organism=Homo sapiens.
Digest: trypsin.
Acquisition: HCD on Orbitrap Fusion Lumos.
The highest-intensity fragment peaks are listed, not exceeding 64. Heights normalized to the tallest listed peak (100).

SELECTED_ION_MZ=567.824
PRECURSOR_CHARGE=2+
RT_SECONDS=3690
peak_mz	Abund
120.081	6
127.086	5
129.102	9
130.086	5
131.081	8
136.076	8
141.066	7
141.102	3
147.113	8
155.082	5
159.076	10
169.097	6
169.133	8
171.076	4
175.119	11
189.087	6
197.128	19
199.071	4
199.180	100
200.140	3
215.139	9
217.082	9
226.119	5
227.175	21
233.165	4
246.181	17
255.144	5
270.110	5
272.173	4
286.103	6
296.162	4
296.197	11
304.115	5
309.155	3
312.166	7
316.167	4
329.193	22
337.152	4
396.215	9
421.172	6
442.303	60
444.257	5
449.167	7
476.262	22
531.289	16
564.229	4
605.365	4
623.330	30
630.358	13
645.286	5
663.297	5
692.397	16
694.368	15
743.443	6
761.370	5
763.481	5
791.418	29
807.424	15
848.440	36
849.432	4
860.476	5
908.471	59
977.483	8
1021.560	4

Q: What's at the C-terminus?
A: Lysine, written K.

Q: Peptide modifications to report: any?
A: No modification to report.

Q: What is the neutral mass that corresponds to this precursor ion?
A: Mass (neutral) 1133.633 Da, computed as (m/z − 1.00728) × 2.

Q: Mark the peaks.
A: y1 = 147.113, y2 = 246.181, y4 = 442.303, y5 = 605.365, y6 = 692.397, y7 = 807.424, y8 = 908.471, y9 = 1021.560, b2 = 227.175, y1-H2O = 129.102, y1-NH3 = 130.086, a2 = 199.180, int. PV-CO = 169.133, int. TD-CO = 189.087, int. PV = 197.128, int. TD-H2O = 199.071, int. IT = 215.139, int. TD = 217.082, int. TDS-H2O = 286.103, int. PVV = 296.197, int. TDS = 304.115, Imm-Y = 136.076

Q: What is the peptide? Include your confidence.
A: LITDSYPVVK
Reliability: secure, 99%

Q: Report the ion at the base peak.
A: The ion at m/z 199.180 is a2, corresponding to the first 2 residues (LI), charge 1+, minus CO.

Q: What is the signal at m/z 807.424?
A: The m/z 807.424 peak is y7, meaning the last 7 residues (DSYPVVK), charge 1+.